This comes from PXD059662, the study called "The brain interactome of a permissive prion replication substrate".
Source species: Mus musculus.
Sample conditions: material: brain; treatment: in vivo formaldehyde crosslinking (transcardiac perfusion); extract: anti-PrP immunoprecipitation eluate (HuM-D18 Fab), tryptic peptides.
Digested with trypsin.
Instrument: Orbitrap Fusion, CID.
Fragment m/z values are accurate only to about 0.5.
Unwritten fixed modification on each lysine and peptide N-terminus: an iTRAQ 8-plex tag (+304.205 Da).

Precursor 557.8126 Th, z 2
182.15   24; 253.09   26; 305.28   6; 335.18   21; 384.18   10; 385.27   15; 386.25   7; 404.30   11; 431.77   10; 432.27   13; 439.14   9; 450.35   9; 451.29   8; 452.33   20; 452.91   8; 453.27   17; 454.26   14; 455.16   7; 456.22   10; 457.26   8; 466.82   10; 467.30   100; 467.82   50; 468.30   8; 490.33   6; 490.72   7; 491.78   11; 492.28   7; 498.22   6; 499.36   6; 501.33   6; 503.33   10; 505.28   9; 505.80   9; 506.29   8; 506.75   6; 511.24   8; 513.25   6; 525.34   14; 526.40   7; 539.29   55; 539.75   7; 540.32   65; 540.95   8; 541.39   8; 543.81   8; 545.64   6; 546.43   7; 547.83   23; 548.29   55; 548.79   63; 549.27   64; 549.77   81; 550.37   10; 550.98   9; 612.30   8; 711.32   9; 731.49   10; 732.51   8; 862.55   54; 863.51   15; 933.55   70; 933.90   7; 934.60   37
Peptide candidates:
- VVDLMAY (prob. 95%)
PTMs: only the fixed ones
Formula: C44[13C]7H83N10[15N]O14S
Theoretical neutral mass: 1113.6047 Da
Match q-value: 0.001
Order not fixed by the main ion series: D3-L4
Annotated peaks: 182.15 is y1, 253.09 is y2, 384.18 is y3, 404.30 is b1, 503.33 is b2, 548.79 is prec-H2O++, 549.77 is prec-NH3++, 612.30 is y5, 711.32 is y6, 731.49 is b4, 862.55 is b5, 863.51 is b5 iso1, 933.55 is b6